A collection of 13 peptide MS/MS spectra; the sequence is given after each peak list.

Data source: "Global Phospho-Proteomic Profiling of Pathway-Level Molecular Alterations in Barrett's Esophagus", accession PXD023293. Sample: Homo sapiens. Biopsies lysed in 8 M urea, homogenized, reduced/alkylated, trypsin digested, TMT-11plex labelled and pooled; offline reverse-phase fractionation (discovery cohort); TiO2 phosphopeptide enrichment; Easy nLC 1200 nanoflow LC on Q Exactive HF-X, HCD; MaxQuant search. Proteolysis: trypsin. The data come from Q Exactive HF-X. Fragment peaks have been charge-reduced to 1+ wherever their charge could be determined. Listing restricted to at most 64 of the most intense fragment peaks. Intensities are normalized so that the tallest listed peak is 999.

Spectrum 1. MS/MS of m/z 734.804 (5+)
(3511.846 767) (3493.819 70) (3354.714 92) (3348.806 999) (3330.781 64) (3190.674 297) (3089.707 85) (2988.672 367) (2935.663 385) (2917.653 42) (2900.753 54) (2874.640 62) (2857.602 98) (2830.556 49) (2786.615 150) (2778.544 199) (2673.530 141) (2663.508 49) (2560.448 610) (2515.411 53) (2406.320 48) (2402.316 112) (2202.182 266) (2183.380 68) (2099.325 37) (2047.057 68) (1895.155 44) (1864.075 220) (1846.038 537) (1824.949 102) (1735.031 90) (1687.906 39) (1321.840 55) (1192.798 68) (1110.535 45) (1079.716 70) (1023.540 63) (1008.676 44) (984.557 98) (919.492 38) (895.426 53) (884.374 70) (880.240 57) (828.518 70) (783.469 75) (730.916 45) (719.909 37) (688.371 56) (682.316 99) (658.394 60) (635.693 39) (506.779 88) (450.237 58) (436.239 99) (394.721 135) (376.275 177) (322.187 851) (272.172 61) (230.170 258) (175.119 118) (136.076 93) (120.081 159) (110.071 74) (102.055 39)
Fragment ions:
* 175.119 = y1+
* 322.187 = y2+
* 682.316 = y6+
* 884.374 = y8+
* 1110.535 = y10+
* 1824.949 = y14+
* 1846.038 = b9+
* 2560.448 = b13+
* 2673.530 = b14+
* 2786.615 = b15+
* 2988.672 = b17+
* 3089.707 = b18+
* 3348.806 = b21+
* 3330.781 = b21-H2O+
* 102.055 = immonium E
* 120.081 = immonium F
* 136.076 = immonium Y
* 230.170 = intact tag
Top candidate: [TMT6plex]-VYK[TMT6plex]EMYK[TMT6plex]TDLEK[TMT6plex]DIISDTSGDFR
Probability: 90%
Monoisotopic mass: 3668.9783 Da

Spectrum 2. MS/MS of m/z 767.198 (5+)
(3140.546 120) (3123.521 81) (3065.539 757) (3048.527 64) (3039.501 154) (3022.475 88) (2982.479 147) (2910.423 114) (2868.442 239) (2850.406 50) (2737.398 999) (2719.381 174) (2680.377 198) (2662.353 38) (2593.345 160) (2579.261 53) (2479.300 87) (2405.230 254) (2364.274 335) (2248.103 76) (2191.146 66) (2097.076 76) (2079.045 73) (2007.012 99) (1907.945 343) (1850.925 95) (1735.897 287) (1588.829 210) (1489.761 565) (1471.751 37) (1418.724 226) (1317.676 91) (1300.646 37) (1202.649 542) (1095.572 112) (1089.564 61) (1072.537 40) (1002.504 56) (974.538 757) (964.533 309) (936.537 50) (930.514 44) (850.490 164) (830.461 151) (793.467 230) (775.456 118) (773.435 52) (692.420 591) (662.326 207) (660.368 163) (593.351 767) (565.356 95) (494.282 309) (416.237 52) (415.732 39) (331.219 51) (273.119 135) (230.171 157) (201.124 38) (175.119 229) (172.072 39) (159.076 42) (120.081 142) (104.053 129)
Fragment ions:
* 175.119 = y1+
* 660.368 = y6+
* 974.538 = y9+
* 1089.564 = y10+
* 1202.649 = y11+
* 1317.676 = y12+
* 1418.724 = y13+
* 1489.761 = y14+
* 1588.829 = y15+
* 1735.897 = y16+
* 1850.925 = y17+
* 1907.945 = y18+
* 2007.012 = y19+
* 2364.274 = y20+
* 2479.300 = y21+
* 2593.345 = y22+
* 2680.377 = y23+
* 2737.398 = y24+
* 2868.442 = y25+
* 2982.479 = y26+
* 3039.501 = y27+
* 3140.546 = y28+
* 331.219 = b1+
* 494.282 = b2+
* 593.351 = b3+
* 692.420 = b4+
* 793.467 = b5+
* 850.490 = b6+
* 964.533 = b7+
* 1095.572 = b8+
* 2097.076 = b16+
* 1072.537 = y10-NH3+
* 1300.646 = y12-NH3+
* 1471.751 = y14-H2O+
* 2662.353 = y23-H2O+
* 2719.381 = y24-H2O+
* 2850.406 = y25-H2O+
* 3022.475 = y27-NH3+
* 3123.521 = y28-NH3+
* 775.456 = b5-H2O+
* 2079.045 = b16-H2O+
* 565.356 = a3+
* 936.537 = a7+
* 159.076 = int TG
* 172.072 = int GN
* 201.124 = int VT
* 273.119 = int TGN
* 104.053 = immonium M
* 120.081 = immonium F
* 230.171 = intact tag
Top candidate: [TMT6plex]-TYVVTGNMGSNDK[TMT6plex]VGDFVATDLDTGRPSTTVR
Probability: 99%
Monoisotopic mass: 3830.9515 Da

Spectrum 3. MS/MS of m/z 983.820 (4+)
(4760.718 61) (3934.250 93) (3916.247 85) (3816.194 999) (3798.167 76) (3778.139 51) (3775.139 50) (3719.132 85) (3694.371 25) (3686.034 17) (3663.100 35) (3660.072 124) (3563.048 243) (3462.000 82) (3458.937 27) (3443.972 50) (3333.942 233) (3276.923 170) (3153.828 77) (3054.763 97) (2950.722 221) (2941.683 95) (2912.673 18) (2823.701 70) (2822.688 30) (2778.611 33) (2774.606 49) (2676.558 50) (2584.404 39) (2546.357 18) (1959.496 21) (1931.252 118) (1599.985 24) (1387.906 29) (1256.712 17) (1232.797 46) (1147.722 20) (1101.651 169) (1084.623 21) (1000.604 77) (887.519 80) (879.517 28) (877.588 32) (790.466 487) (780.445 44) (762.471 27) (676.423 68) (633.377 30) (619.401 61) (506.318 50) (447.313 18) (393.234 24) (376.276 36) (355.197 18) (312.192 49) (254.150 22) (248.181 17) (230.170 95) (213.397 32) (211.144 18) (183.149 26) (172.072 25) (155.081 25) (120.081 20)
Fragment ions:
* 376.276 = y1+
* 447.313 = y2+
* 633.377 = y4+
* 780.445 = y5+
* 879.517 = y6+
* 1256.712 = y9+
* 1387.906 = b8+
* 1599.985 = b10+
* 2676.558 = b18+
* 3458.937 = y25-NH3+
* 120.081 = immonium F
* 230.170 = intact tag
Top candidate: [TMT6plex]-NILFVITK[TMT6plex]PDVYK[TMT6plex]SPASDTYIVFGEAK[TMT6plex]
Probability: 90%
Monoisotopic mass: 3931.2522 Da

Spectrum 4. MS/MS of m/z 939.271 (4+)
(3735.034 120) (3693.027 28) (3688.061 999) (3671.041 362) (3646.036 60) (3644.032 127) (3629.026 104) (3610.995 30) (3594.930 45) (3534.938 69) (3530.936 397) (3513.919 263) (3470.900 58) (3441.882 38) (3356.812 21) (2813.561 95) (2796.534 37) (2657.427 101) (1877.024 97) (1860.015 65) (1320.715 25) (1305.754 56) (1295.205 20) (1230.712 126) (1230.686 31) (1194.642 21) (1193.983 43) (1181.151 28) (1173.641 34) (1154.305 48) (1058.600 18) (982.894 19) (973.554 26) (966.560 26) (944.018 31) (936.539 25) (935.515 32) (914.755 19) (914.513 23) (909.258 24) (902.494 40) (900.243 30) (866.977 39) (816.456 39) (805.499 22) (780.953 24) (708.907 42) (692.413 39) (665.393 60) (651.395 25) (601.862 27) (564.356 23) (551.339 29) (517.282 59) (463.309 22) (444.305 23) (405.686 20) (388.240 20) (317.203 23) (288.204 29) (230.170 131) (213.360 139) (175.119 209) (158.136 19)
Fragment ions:
* 175.119 = y1+
* 444.305 = y3+
* 317.203 = b1+
* 388.240 = b2+
* 517.282 = b3+
* 551.339 = b6++
* 1230.712 = b7+
* 665.393 = b8++
* 708.907 = b9++
* 816.456 = b11++
* 866.977 = b12++
* 902.494 = b13++
* 1193.983 = b26+++
* 230.170 = intact tag
Top candidate: [TMT6plex]-SAELNK[TMT6plex]EVSTNTAM[Oxidation]IQTSK[TMT6plex]TEITELRR
Probability: 90%
Monoisotopic mass: 3753.0551 Da

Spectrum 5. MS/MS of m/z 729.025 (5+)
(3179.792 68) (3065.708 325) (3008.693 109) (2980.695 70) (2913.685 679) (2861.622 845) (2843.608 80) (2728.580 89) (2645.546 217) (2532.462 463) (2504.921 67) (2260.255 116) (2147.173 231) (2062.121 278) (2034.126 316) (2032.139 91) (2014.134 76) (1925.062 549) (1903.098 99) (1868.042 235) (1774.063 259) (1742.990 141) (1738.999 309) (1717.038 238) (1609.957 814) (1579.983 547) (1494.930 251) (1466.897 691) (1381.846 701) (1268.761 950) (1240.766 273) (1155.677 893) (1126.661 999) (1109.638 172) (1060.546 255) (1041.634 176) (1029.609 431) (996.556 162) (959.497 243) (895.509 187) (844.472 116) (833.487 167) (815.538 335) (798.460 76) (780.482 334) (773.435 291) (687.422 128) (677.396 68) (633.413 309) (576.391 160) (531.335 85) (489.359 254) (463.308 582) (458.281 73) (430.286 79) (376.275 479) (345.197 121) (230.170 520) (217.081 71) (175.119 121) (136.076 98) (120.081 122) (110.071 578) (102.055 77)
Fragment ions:
* 376.275 = y1+
* 463.308 = y2+
* 576.391 = y3+
* 633.413 = y4+
* 780.482 = y5+
* 895.509 = y6+
* 996.556 = y7+
* 1109.638 = y8+
* 1466.897 = y9+
* 1579.983 = y10+
* 1717.038 = y11+
* 1774.063 = y12+
* 1903.098 = y13+
* 2032.139 = y14+
* 2147.173 = y15+
* 2260.255 = y16+
* 345.197 = b1+
* 458.281 = b2+
* 815.538 = b3+
* 1041.634 = b5+
* 1155.677 = b6+
* 1268.761 = b7+
* 1381.846 = b8+
* 1494.930 = b9+
* 1609.957 = b10+
* 1738.999 = b11+
* 1868.042 = b12+
* 1925.062 = b13+
* 2062.121 = b14+
* 2532.462 = b16+
* 2645.546 = b17+
* 2861.622 = b19+
* 3008.693 = b20+
* 3065.708 = b21+
* 2014.134 = y14-H2O+
* 2728.580 = b18-H2O+
* 2843.608 = b19-H2O+
* 430.286 = a2+
* 1240.766 = a7+
* 2034.126 = a14+
* 2980.695 = a20+
* 217.081 = int TD
* 687.422 = int K[TMT6plex]LTD
* 102.055 = immonium E
* 110.071 = immonium H
* 120.081 = immonium F
* 230.170 = intact tag
Top candidate: [TMT6plex]-DLK[TMT6plex]PENILLDEEGHIK[TMT6plex]LTDFGLSK[TMT6plex]
Probability: 90%
Also possible: [TMT6plex]-DLK[TMT6plex]PENILLDEEGHIK[TMT6plex]ITDFGLSK[TMT6plex] [10%]
I/L variants: identical fragment masses.
Monoisotopic mass: 3640.0899 Da

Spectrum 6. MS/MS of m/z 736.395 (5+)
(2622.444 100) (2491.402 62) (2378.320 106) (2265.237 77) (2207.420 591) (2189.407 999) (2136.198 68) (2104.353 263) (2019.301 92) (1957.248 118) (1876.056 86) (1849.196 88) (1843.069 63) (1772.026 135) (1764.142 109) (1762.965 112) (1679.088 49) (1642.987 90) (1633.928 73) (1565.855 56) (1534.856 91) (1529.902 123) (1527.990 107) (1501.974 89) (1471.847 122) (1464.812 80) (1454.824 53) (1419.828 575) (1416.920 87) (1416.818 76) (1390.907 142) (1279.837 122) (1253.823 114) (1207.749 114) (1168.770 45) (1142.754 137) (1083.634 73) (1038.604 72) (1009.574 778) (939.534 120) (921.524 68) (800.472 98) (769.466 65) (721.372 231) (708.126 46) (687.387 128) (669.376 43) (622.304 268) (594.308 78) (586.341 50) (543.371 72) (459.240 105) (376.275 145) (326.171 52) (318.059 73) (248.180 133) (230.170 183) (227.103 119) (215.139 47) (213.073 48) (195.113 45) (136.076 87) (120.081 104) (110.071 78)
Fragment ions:
* 376.275 = y1+
* 1207.749 = y6+
* 1419.828 = y8+
* 1534.856 = y9+
* 1633.928 = y10+
* 1762.965 = y11+
* 1876.056 = y12+
* 459.240 = b2+
* 622.304 = b3+
* 721.372 = b4+
* 594.308 = a3+
* 326.171 = int VPE
* 136.076 = immonium Y
* 230.170 = intact tag
Top candidate: [TMT6plex]-DNYVPEVSALDQEIIEVDPDTK[TMT6plex]EMLK[TMT6plex]
Probability: 90%
Monoisotopic mass: 3676.9366 Da

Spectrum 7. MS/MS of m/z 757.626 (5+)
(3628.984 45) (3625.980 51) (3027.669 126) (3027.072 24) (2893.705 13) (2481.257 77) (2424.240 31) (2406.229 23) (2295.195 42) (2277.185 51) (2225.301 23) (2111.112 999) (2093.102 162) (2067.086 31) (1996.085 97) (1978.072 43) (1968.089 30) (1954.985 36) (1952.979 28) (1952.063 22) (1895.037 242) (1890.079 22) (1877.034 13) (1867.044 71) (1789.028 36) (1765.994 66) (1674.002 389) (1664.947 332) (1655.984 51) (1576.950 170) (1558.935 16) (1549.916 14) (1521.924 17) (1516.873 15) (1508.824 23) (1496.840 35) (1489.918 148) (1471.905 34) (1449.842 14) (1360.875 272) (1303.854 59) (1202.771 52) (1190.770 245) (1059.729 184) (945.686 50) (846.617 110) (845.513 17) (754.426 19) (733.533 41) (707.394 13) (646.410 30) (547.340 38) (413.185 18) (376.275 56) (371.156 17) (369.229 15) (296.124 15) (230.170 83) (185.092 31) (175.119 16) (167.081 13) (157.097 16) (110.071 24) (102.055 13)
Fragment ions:
* 376.275 = y1+
* 733.533 = y2+
* 846.617 = y3+
* 945.686 = y4+
* 1059.729 = y5+
* 1190.770 = y6+
* 1303.854 = y7+
* 1360.875 = y8+
* 1489.918 = y9+
* 1576.950 = y10+
* 1674.002 = y11+
* 1789.028 = y12+
* 1890.079 = y13+
* 707.394 = y15+++
* 845.513 = b3+
* 1202.771 = b4+
* 1549.916 = b7+
* 1664.947 = b8+
* 1765.994 = b9+
* 1895.037 = b10+
* 1996.085 = b11+
* 2111.112 = b12+
* 2295.195 = b14+
* 2424.240 = b15+
* 2481.257 = b16+
* 1471.905 = y9-H2O+
* 1558.935 = y10-H2O+
* 1655.984 = y11-H2O+
* 1877.034 = b10-H2O+
* 1978.072 = b11-H2O+
* 2093.102 = b12-H2O+
* 2277.185 = b14-H2O+
* 2406.229 = b15-H2O+
* 1521.924 = a7+
* 1867.044 = a10+
* 1968.089 = a11+
* 157.097 = int PS-CO
* 167.081 = int PS-H2O
* 185.092 = int PS
* 371.156 = int PSEG
* 102.055 = immonium E
* 230.170 = intact tag
Top candidate: [TMT6plex]-EK[TMT6plex]EK[TMT6plex]PSYDTETDPSEGLMNVLK[TMT6plex]K[TMT6plex]
Probability: 85%
Also possible: [TMT6plex]-K[TMT6plex]EEK[TMT6plex]PSYDTETDPSEGLMNVLK[TMT6plex]K[TMT6plex] [15%]
The order of two neighbouring residues is in doubt.
Monoisotopic mass: 3783.0990 Da

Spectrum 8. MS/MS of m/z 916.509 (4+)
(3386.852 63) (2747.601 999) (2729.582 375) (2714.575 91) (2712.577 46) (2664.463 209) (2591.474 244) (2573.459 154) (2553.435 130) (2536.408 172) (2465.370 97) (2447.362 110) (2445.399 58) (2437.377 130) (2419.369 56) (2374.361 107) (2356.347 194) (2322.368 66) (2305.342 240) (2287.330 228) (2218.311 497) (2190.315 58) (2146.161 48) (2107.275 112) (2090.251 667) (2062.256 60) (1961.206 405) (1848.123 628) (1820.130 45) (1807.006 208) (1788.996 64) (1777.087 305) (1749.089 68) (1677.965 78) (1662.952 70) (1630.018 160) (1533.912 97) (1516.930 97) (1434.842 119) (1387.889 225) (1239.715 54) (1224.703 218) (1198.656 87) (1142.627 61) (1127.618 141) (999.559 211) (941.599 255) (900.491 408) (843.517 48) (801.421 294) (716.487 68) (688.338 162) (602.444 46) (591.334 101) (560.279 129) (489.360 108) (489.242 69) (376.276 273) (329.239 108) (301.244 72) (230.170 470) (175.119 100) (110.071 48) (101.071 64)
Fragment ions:
* 175.119 = y1+
* 489.242 = y4+
* 560.279 = y5+
* 688.338 = y6+
* 801.421 = y7+
* 900.491 = y8+
* 999.559 = y9+
* 1127.618 = y10+
* 1198.656 = y11+
* 1387.889 = b7+
* 1516.930 = b8+
* 1630.018 = b9+
* 1777.087 = b10+
* 1848.123 = b11+
* 1961.206 = b12+
* 2090.251 = b13+
* 2218.311 = b14+
* 2305.342 = b15+
* 2465.370 = b16+
* 2536.408 = b17+
* 2664.463 = b18+
* 2287.330 = b15-H2O+
* 2447.362 = b16-H2O+
* 1749.089 = a10+
* 1820.130 = a11+
* 2062.256 = a13+
* 2190.315 = a14+
* 2437.377 = a16+
* 101.071 = immonium Q
* 230.170 = intact tag
Top candidate: [TMT6plex]-ATK[TMT6plex]VGK[TMT6plex]DELFALEQSC[Carbamidomethyl]AQVVLQAANER
Probability: 99%
Monoisotopic mass: 3662.0070 Da

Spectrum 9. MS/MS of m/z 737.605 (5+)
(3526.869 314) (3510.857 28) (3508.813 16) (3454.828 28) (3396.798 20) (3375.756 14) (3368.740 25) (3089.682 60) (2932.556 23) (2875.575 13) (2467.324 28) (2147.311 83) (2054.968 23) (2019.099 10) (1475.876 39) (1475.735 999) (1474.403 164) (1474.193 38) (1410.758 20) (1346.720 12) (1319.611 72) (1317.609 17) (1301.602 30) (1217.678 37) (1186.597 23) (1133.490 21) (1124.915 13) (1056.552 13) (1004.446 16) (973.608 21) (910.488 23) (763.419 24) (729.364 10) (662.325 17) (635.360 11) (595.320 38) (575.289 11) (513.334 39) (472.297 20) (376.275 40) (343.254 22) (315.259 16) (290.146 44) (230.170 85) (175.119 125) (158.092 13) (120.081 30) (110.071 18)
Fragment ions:
* 175.119 = y1+
* 595.320 = y5+
* 2467.324 = y16+
* 973.608 = b5+
* 1217.678 = b7+
* 1346.720 = b8+
* 2019.099 = b11+
* 2875.575 = b16+
* 3089.682 = b18+
* 3396.798 = b21+
* 158.092 = y1-NH3+
* 230.170 = intact tag
Top candidate: [TMT6plex]-AVTK[TMT6plex]DEDEWK[TMT6plex]ELEQK[TMT6plex]EVDYSGLR
Probability: 90%
Monoisotopic mass: 3682.9865 Da

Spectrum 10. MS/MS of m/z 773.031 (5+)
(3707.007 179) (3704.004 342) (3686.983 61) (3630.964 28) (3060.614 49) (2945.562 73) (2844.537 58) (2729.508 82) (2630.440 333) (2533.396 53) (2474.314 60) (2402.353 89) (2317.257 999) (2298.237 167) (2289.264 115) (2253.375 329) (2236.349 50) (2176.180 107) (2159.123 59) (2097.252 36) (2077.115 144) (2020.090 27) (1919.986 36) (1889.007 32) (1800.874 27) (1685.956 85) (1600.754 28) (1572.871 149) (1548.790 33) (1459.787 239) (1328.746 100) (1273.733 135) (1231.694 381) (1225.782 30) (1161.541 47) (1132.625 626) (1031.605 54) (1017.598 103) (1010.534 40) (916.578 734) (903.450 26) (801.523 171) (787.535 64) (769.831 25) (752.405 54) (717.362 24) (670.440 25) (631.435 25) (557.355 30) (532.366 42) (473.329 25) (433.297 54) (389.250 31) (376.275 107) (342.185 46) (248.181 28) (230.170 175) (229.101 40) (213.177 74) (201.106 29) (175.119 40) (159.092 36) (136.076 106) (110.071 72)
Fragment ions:
* 376.275 = y1+
* 433.297 = y2+
* 532.366 = y3+
* 631.435 = y4+
* 787.535 = y5+
* 916.578 = y6+
* 1031.605 = y7+
* 1273.733 = y9+
* 1548.790 = y11+
* 2020.090 = y13+
* 2077.115 = y14+
* 2176.180 = y15+
* 2289.264 = y16+
* 2402.353 = y17+
* 2533.396 = y18+
* 2630.440 = y19+
* 2729.508 = y20+
* 2844.537 = y21+
* 3060.614 = y23+
* 801.523 = b3+
* 1017.598 = b5+
* 1132.625 = b6+
* 1231.694 = b7+
* 1328.746 = b8+
* 1459.787 = b9+
* 1572.871 = b10+
* 1685.956 = b11+
* 2945.562 = b20+
* 1889.007 = y12-NH3+
* 201.106 = int PM-CO
* 229.101 = int PM
* 342.185 = int PMI
* 230.170 = intact tag
Top candidate: [TMT6plex]-VK[TMT6plex]DTDDVPMILVGNK[TMT6plex]C[Carbamidomethyl]DLEDERVVGK[TMT6plex]
Probability: 99%
Monoisotopic mass: 3860.1199 Da

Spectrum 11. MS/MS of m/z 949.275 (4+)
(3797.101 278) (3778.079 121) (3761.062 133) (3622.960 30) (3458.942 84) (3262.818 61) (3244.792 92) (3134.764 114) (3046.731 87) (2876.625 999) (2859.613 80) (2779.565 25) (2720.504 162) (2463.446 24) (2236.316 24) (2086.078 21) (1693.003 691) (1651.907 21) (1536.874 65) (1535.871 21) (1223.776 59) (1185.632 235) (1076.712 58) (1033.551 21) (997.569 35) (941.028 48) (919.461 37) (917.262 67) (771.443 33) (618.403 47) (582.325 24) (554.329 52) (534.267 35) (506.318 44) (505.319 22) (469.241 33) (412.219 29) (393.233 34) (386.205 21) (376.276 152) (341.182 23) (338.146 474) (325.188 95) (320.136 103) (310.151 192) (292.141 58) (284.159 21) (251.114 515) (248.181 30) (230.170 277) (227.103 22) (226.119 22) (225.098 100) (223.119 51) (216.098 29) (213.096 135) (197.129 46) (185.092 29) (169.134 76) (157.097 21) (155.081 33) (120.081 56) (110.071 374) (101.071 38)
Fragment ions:
* 376.276 = y1+
* 505.319 = y2+
* 618.403 = y3+
* 1076.712 = y5+
* 1223.776 = y6+
* 251.114 = b2+
* 338.146 = b3+
* 534.267 = b5+
* 919.461 = b9+
* 320.136 = b3-H2O+
* 2086.078 = b18-NH3+
* 223.119 = a2+
* 310.151 = a3+
* 284.159 = int SPV
* 325.188 = int PVQ
* 386.205 = int QSGL
* 412.219 = int SPVQ
* 469.241 = int PVQSG
* 582.325 = int PVQSGL
* 101.071 = immonium Q
* 110.071 = immonium H
* 120.081 = immonium F
* 230.170 = intact tag
Top candidate: [Acetyl]-AHSPVQSGLPGMQNLK[TMT6plex]ADPEELFTK[TMT6plex]LEK[TMT6plex]
Probability: 90%
Monoisotopic mass: 3793.0693 Da

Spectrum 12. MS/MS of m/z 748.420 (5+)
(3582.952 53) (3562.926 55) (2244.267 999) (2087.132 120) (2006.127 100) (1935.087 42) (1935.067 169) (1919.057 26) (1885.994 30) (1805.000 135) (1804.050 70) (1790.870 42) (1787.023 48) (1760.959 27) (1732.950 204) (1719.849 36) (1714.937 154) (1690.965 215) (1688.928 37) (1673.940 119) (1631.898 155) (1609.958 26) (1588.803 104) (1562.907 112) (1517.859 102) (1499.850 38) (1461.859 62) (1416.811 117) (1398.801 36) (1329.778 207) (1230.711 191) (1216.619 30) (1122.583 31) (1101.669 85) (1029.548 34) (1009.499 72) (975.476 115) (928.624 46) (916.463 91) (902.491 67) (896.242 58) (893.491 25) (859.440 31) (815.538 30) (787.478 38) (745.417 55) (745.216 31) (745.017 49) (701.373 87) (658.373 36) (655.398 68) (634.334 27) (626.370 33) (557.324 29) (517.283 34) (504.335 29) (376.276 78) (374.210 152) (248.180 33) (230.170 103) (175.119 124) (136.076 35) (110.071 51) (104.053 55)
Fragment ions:
* 175.119 = y1+
* 787.478 = y6+
* 1461.859 = y10+
* 1562.907 = y11+
* 1690.965 = y12+
* 1804.050 = y13+
* 1935.087 = y14+
* 2006.127 = y15+
* 517.283 = b3+
* 1101.669 = b6+
* 1230.711 = b7+
* 1329.778 = b8+
* 1416.811 = b9+
* 1517.859 = b10+
* 1631.898 = b11+
* 1732.950 = b12+
* 902.491 = b13++
* 1673.940 = y12-NH3+
* 1787.023 = y13-NH3+
* 1398.801 = b9-H2O+
* 1499.850 = b10-H2O+
* 1714.937 = b12-H2O+
* 893.491 = b13-H2O++
* 745.017 = precursor-NH3^5
* 104.053 = immonium M
* 230.170 = intact tag
* 745.216 = precursor-NH3^5 iso1
* 745.417 = precursor-NH3^5 iso2
Top candidate: [TMT6plex]-SAELNK[TMT6plex]EVSTNTAMIQTSK[TMT6plex]TEITELRR
Probability: 99%
Monoisotopic mass: 3737.0602 Da

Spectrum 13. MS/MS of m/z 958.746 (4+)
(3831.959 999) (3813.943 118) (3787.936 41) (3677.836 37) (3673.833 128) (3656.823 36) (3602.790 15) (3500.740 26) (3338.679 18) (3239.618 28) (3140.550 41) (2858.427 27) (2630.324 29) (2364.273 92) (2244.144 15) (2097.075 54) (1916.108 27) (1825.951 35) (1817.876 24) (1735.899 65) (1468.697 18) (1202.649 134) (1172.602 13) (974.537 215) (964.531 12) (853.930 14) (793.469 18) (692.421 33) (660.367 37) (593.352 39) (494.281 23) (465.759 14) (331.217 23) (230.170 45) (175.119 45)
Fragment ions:
* 175.119 = y1+
* 660.367 = y6+
* 974.537 = y9+
* 1202.649 = y11+
* 1735.899 = y16+
* 2364.273 = y20+
* 3140.550 = y28+
* 3239.618 = y29+
* 3338.679 = y30+
* 331.217 = b1+
* 494.281 = b2+
* 593.352 = b3+
* 692.421 = b4+
* 793.469 = b5+
* 964.531 = b7+
* 1468.697 = b12+
* 1825.951 = b13+
* 2097.075 = b16+
* 2244.144 = b17+
* 2630.324 = b21+
* 2858.427 = b23+
* 3831.959 = precursor+
* 230.170 = intact tag
Top candidate: [TMT6plex]-TYVVTGNMGSNDK[TMT6plex]VGDFVATDLDTGRPSTTVR
Probability: 90%
Monoisotopic mass: 3830.9515 Da